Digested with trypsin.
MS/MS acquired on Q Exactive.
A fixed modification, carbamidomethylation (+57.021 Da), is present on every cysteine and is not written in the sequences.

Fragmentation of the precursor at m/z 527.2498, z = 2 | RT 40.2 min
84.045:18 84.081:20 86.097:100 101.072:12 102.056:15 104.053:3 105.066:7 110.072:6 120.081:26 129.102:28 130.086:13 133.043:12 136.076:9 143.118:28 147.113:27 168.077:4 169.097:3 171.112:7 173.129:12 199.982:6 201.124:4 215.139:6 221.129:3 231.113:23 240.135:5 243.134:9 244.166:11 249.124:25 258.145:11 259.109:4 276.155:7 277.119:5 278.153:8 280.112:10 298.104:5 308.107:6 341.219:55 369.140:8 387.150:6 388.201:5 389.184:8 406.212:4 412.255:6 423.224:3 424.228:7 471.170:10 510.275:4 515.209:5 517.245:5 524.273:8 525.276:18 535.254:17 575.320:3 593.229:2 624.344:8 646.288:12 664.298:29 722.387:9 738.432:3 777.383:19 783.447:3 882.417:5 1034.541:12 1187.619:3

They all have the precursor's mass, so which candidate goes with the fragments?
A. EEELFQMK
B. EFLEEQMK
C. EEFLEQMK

B; EFLEEQMK.

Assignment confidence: very high
Peaks accounted for: y1 (147.113), y2 (278.153), y3 (406.212), y4 (535.254), y5 (664.298), y6 (777.383), b2 (277.119), y1-H2O (129.102), y1-NH3 (130.086), y3-H2O (388.201), y3-NH3 (389.184), y4-H2O (517.245), y5-H2O (646.288), b2-H2O (259.109), a1 (102.056), a2 (249.124), LE-CO internal (215.139), LE internal (243.134), EEQ-H2O internal (369.140), EEQ internal (387.150), imm(E-H2O) (84.045), imm(K-NH3) (84.081), imm(L/I) (86.097), imm(Q) (101.072), imm(M) (104.053), imm(F) (120.081)